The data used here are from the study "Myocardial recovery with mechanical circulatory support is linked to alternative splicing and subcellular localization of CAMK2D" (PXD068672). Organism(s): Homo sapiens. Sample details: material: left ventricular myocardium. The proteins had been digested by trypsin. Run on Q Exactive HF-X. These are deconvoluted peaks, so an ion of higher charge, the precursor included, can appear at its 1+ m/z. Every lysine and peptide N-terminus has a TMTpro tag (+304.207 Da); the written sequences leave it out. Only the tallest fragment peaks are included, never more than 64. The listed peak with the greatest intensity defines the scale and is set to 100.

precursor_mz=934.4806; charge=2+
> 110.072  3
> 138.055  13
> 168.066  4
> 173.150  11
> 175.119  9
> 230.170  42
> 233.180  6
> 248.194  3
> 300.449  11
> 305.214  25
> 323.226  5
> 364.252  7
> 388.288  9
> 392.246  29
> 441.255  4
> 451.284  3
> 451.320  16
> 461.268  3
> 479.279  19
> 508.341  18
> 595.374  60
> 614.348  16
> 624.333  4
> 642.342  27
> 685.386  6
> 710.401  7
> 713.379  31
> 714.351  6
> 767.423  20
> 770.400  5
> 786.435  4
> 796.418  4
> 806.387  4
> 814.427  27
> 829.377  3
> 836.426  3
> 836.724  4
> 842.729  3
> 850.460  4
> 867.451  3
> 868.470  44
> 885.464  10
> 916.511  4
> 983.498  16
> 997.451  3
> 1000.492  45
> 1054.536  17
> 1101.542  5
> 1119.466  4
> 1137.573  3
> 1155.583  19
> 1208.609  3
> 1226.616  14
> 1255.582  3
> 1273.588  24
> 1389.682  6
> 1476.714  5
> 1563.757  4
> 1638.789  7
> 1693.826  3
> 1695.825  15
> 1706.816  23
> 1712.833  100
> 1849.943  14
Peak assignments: 451.320 -> y1, 508.341 -> y2, 595.374 -> y3, 710.401 -> y4, 767.423 -> y5, 868.470 -> y6, 983.498 -> y7, 1054.536 -> y8, 1155.583 -> y9, 1226.616 -> y10, 1389.682 -> y11, 1476.714 -> y12, 392.246 -> b1, 479.279 -> b2, 642.342 -> b3, 713.379 -> b4, 814.427 -> b5, 885.464 -> b6, 1000.492 -> b7, 1101.542 -> b8, 1273.588 -> b10, 850.460 -> y6-H2O, 1137.573 -> y9-H2O, 1208.609 -> y10-H2O, 461.268 -> b2-H2O, 624.333 -> b3-H2O, 796.418 -> b5-H2O, 867.451 -> b6-H2O, 1255.582 -> b10-H2O, 364.252 -> a1, 451.284 -> a2, 614.348 -> a3, 685.386 -> a4, 786.435 -> a5, 305.214 -> tag ion
ID: SSYATADTGDSGK [almost certain, 99%]
Modified residues: only the fixed ones | Calculated monoisotopic mass: 1866.9456 Da | Error: +0.5 ppm | Matched intensity: 63% | Bonds covered: 12 of 12 | Observed mass: 1866.947 Da | Termini: one end was not made by the enzyme | Order taken from the database: none